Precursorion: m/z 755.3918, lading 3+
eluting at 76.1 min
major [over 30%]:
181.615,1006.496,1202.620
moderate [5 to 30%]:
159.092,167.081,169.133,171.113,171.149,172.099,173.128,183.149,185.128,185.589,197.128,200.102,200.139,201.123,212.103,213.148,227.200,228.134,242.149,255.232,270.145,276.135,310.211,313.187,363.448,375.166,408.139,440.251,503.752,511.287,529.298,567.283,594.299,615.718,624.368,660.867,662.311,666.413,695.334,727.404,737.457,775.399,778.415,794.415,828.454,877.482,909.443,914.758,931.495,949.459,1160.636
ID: SSLPNYLSSLPVPDSIGGWFK [good]
PTMs: none | Monoisotopic mass: 2263.1525 Da | Mass error: +0.5 ppm | Cleavages seen: 8 of 20 | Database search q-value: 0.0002 | Neutral mass: 2263.154 Da
Ions assigned: 594.30 y5; 794.42 y7; 909.44 y8; 1006.50 y9; 503.75 y9^2; 1202.62 y11; 662.31 b6; 775.40 b7; 949.46 b9; 270.15 b3-H2O; 228.13 internal IGG; 310.21 internal LPV; 375.17 internal PNY; 159.09 W immonium

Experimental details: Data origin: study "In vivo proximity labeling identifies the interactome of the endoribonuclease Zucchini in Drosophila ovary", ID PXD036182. This one is from Drosophila melanogaster. Sample details: material: ovary; extract: streptavidin-enriched biotinylated peptides. Enzymatic digestion was performed using trypsin. The peptide ions were fragmented by HCD; the mass spectrometer was Orbitrap Eclipse.